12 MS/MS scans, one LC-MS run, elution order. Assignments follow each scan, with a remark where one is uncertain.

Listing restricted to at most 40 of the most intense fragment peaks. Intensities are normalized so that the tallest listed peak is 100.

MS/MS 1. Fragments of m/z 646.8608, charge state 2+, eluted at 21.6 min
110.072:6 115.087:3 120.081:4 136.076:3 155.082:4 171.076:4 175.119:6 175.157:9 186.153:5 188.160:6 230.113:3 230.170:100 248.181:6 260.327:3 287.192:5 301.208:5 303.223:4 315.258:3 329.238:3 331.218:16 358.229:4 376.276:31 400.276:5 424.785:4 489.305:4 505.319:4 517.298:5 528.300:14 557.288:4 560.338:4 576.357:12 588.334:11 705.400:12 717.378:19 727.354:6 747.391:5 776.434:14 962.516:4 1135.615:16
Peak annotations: 376.28 (y1); 505.32 (y2); 576.36 (y3); 705.40 (y4); 776.43 (y5); 962.52 (y6); 331.22 (b1); 517.30 (b2); 588.33 (b3); 717.38 (b4); 303.22 (a1); 489.31 (a2); 560.34 (a3); 230.17 (cleaved tag)
Match: [+229.1629]-TWAEAEK[+229.1629] (near certain)
Modified residues: a TMT 6/10/11-plex tag on the N-terminus and a TMT 6/10/11-plex tag on K7; Elemental formula: C53[13C]8H95N11[15N]2O17; Intensity explained: 64%; Bond coverage: 6 of 6; Residues the ladder does not order: none

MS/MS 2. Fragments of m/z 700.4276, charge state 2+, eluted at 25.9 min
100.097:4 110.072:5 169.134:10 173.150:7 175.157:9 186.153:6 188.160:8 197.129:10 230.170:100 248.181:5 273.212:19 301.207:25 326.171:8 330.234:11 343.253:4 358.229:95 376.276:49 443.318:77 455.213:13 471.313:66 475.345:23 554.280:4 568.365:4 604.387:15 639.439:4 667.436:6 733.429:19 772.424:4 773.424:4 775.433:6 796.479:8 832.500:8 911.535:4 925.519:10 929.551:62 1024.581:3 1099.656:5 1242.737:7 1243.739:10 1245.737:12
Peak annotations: 376.28 (y1); 475.35 (y2); 604.39 (y3); 733.43 (y4); 832.50 (y5); 929.55 (y6); 1099.66 (y8); 301.21 (b1); 358.23 (b2); 471.31 (b3); 568.37 (b4); 667.44 (b5); 796.48 (b6); 925.52 (b7); 1024.58 (b8); 911.54 (y6-H2O); 273.21 (a1); 330.23 (a2); 443.32 (a3); 639.44 (a5); 169.13 (PV-CO internal); 197.13 (PV internal); 326.17 (PVE internal); 455.21 (PVEE internal); 554.28 (PVEEV internal); 230.17 (cleaved tag)
Match: [+229.1629]-AGIPVEEVK[+229.1629] (near certain)
Modified residues: a TMT 6/10/11-plex tag on the N-terminus and a TMT 6/10/11-plex tag on K9; Elemental formula: C58[13C]8H112N12[15N]2O18; Intensity explained: 88%; Bond coverage: 8 of 8; Residues the ladder does not order: none

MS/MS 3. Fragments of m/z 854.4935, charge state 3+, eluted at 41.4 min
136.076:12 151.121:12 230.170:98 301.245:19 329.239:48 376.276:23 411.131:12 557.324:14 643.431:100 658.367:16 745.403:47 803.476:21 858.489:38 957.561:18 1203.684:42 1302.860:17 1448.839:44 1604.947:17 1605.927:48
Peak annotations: 376.28 (y1); 643.43 (y4); 1448.84 (y11); 1604.95 (y13); 329.24 (b1); 557.32 (b3); 658.37 (b4); 745.40 (b5); 858.49 (b6); 957.56 (b7); 301.25 (a1); 136.08 (Y immonium); 230.17 (cleaved tag)
Match: [+229.1629]-VNNTSLVGVGYTQSLRPGIK[+229.1629] (very likely)
Modified residues: a TMT 6/10/11-plex tag on the N-terminus and a TMT 6/10/11-plex tag on K20; Elemental formula: C108[13C]8H195N29[15N]2O33; Intensity explained: 77%; Bond coverage: 9 of 19; Residues the ladder does not order: G8-V9, G10-R16, P17-I19

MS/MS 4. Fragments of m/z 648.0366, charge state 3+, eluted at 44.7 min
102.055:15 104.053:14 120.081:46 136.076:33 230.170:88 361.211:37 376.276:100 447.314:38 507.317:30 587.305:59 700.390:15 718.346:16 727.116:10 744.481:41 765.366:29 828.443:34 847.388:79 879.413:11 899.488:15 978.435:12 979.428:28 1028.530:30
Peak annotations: 376.28 (y1); 447.31 (y2); 744.48 (y5); 361.21 (b1); 587.31 (b3); 700.39 (b4); 828.44 (b5); 899.49 (b6); 1028.53 (b7); 102.06 (E immonium); 104.05 (M immonium); 230.17 (cleaved tag)
Match: [+229.1629]-MPELQAEVAPTVAK[+229.1629] (near certain)
Modified residues: a TMT 6/10/11-plex tag on the N-terminus and a TMT 6/10/11-plex tag on K14; Elemental formula: C81[13C]8H150N18[15N]2O25S; Intensity explained: 62%; Bond coverage: 9 of 13; Residues the ladder does not order: P2-E3, V8-A9, P10-V12

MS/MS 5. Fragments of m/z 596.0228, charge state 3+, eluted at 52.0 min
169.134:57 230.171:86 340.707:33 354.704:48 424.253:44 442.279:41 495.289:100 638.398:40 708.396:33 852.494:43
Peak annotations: 442.28 (y4); 638.40 (y6); 852.49 (y8); 424.25 (b2); 495.29 (b3); 708.40 (b5); 354.70 (b5²⁺); 230.17 (cleaved tag)
Match: [+229.1629]-GHAVNLLDVPVPVAR (very likely)
Modified residues: a TMT 6/10/11-plex tag on the N-terminus; Elemental formula: C78[13C]4H137N22[15N]O21; Intensity explained: 83%; Bond coverage: 6 of 14; Residues the ladder does not order: G1-H2, V4-N5, D8-V9, P10-V11, P12-R15

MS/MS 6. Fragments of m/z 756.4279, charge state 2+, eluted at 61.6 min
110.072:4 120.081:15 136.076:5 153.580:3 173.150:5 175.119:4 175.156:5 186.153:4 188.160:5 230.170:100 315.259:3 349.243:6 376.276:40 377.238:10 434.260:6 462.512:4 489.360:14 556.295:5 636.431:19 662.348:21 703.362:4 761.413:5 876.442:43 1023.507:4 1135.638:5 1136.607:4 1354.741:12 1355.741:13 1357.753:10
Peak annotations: 376.28 (y1); 489.36 (y2); 636.43 (y3); 1135.64 (y9); 377.24 (b1); 434.26 (b2); 662.35 (b5); 761.41 (b6); 876.44 (b7); 1023.51 (b8); 1136.61 (b9); 349.24 (a1); 120.08 (F immonium); 230.17 (cleaved tag)
Match: [+229.1629]-FGGGNVDFLK[+229.1629] (near certain)
Modified residues: a TMT 6/10/11-plex tag on the N-terminus and a TMT 6/10/11-plex tag on K10; Elemental formula: C65[13C]8H112N14[15N]2O18; Intensity explained: 77%; Bond coverage: 7 of 9; Residues the ladder does not order: G3-N5

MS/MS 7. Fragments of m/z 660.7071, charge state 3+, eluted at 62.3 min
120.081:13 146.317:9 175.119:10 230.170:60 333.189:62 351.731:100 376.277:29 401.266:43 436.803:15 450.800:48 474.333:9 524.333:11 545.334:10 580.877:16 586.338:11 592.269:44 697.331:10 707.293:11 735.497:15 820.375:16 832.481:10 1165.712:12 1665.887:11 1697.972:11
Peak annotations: 175.12 (y1); 333.19 (y3); 592.27 (y6); 707.29 (y7); 820.38 (y8); 351.73 (b2²⁺); 401.27 (b3²⁺); 450.80 (b4²⁺); 524.33 (b5²⁺); 580.88 (b6²⁺); 120.08 (F immonium); 230.17 (cleaved tag)
Match: [+229.1629]-K[+229.1629]DVVFLLDGSDGTR (near certain)
Modified residues: a TMT 6/10/11-plex tag on the N-terminus and a TMT 6/10/11-plex tag on K1; Elemental formula: C82[13C]8H148N20[15N]2O27; Intensity explained: 74%; Bond coverage: 9 of 13; Residues the ladder does not order: K1-D2, G9-D11, G12-T13

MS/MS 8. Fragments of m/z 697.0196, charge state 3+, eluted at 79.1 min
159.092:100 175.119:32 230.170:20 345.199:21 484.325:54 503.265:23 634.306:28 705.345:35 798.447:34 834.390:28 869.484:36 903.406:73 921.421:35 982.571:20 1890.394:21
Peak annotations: 175.12 (y1); 484.33 (y4); 798.45 (y7); 869.48 (y8); 982.57 (y9); 345.20 (b1); 503.27 (b3); 634.31 (b4); 705.35 (b5); 834.39 (b6); 921.42 (b7); 903.41 (b7-H2O); 159.09 (W immonium); 230.17 (cleaved tag)
Match: [+229.1629]-DASMAESWLAGQEPLVR (near certain)
Modified residues: a TMT 6/10/11-plex tag on the N-terminus; Elemental formula: C88[13C]4H146N23[15N]O29S; Intensity explained: 96%; Bond coverage: 11 of 16; Residues the ladder does not order: A2-S3, G11-E13, P14-V16

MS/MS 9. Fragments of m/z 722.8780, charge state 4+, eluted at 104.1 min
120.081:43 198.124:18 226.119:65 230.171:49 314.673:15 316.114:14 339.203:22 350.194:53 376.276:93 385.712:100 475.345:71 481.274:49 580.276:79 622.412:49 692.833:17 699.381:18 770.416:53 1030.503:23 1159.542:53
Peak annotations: 376.28 (y1); 475.35 (y2); 622.41 (y3); 481.27 (b3); 314.67 (b4²⁺); 699.38 (b5); 350.19 (b5²⁺); 770.42 (b6); 385.71 (b6²⁺); 1030.50 (b8); 1159.54 (b9); 580.28 (b9²⁺); 692.83 (b11²⁺); 198.12 (PQ-CO internal); 226.12 (PQ internal); 316.11 (AED internal); 339.20 (PQL internal); 120.08 (F immonium); 230.17 (cleaved tag)
Match: [+229.1629]-GGHFAAMEEPQLLAEDVQNFVK[+229.1629] (very likely)
Modified residues: a TMT 6/10/11-plex tag on the N-terminus and a TMT 6/10/11-plex tag on K22; Elemental formula: C124[13C]8H204N30[15N]2O38S; Intensity explained: 100%; Bond coverage: 10 of 21; Residues the ladder does not order: G1-H3, M7-E8, P10-Q11, L12-N19

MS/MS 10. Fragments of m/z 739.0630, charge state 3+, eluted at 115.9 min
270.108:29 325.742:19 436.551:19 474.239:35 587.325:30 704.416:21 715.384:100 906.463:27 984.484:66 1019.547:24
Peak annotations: 906.46 (y7); 1019.55 (y8); 474.24 (b2); 587.33 (b3); 715.38 (b4); 984.48 (b7); 270.11 (PGD internal)
Match: [+229.1629]-EDIQPGDIVLIDQFIDR (very likely)
Modified residues: a TMT 6/10/11-plex tag on the N-terminus; Elemental formula: C96[13C]4H160N23[15N]O32; Intensity explained: 84%; Bond coverage: 6 of 16; Residues the ladder does not order: E1-D2, P5-D7, I8-V9, I11-R17

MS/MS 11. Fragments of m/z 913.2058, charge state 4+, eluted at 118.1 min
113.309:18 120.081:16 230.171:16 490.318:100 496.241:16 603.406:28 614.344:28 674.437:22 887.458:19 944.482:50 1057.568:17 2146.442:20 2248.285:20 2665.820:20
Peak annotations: 490.32 (y3); 603.41 (y4); 674.44 (y5); 614.34 (b4); 887.46 (b6); 944.48 (b7); 1057.57 (b8); 120.08 (F immonium); 230.17 (cleaved tag)
Match: [+229.1629]-GAQQLC[+57.0215]GILGVSPSELSEGGEDGGFWDALGGK[+229.1629] (toss-up)

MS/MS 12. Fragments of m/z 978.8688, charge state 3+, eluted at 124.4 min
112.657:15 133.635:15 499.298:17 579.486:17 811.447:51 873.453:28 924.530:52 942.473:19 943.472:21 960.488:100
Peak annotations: 499.30 (y4); 811.45 (y7); 924.53 (y8); 873.45 (b6); 960.49 (b7); 942.47 (b7-H2O); 943.47 (b7-NH3)
Match: [+229.1629]-TANEDLSPVIDTIVEALLSPQPQVR (toss-up)

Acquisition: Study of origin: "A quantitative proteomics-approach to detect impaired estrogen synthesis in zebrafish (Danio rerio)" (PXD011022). Organism of origin: Danio rerio. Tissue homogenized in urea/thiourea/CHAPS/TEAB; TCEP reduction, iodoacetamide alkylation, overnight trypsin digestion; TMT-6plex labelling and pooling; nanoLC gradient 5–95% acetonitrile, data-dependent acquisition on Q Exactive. Enzyme used for proteolysis: trypsin. Spectra from Q Exactive.